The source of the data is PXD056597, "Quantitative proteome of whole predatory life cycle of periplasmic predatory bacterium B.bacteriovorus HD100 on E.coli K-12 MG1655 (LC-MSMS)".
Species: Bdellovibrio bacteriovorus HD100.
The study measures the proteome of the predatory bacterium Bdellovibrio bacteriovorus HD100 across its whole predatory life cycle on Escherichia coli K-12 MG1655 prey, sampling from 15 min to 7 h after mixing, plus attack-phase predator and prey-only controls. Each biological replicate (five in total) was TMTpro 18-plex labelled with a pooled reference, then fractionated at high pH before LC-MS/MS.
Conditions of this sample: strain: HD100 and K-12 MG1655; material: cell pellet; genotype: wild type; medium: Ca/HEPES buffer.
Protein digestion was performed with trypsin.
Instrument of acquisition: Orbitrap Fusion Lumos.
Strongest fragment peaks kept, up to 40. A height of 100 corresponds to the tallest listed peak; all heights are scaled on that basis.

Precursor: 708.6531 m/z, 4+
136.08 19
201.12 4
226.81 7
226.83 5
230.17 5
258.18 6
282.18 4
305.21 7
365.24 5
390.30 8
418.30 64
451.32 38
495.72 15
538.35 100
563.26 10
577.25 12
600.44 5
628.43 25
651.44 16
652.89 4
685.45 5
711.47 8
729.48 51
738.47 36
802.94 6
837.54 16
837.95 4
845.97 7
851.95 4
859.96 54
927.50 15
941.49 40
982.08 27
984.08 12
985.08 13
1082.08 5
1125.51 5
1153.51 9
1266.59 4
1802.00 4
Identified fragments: 451.32 -> y_1+ | 538.35 -> y_2+ | 651.44 -> y_3+ | 738.47 -> y_4+ | 837.54 -> y_5+ | 418.30 -> b_1+ | 628.43 -> b_3+ | 729.48 -> b_4+ | 652.89 -> b_9++ | 802.94 -> b_12++ | 859.96 -> b_13++ | 941.49 -> b_14++ | 711.47 -> b_4-H2O+ | 1082.08 -> b_17-H2O++ | 390.30 -> a_1+ | 600.44 -> a_3+ | 201.12 -> SL internal | 136.08 -> immonium Y | 305.21 -> whole tag
Leading candidate: (+304.21)-LPITPPPFHNEGNYIVSLSK(+304.21)
Estimated confidence: 0.99
Other candidates: none found
Formula: C120[13C]14H209N27[15N]4O35; Calculated mass: 2830.5878 Da; Precursor error: -1.6 ppm; Explained intensity: 74%; Bonds covered: 12 of 19; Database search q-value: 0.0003; Protein: Electron transfer flavoprotein-ubiquinone oxidoreductase (etf-QO, Q6MPB3); Protein positions: 120-139; Species: Bdellovibrio bacteriovorus; Residues the ladder does not order: P2-I3, P5-H9, N10-G12